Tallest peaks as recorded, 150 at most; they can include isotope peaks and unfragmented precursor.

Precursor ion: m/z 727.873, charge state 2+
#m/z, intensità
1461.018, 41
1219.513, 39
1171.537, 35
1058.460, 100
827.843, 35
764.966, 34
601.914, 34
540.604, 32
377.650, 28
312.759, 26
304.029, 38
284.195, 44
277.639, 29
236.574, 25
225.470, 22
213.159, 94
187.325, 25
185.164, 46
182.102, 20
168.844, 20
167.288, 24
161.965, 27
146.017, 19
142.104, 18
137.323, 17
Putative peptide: IVALGSFESSDTTK, low, 60%
Fragment ions:
ion	m/z
a2	185.16
b2	213.16
b3	284.20
y10	1058.46
y11	1171.54

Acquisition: Species sampled: Arabidopsis thaliana. Experimental condition: strain: Col-0; extract: anti-YFP co-immunoprecipitate. The proteins had been digested by trypsin. Instrument | Q Exactive. Note that fragments of known charge are reported as if singly charged.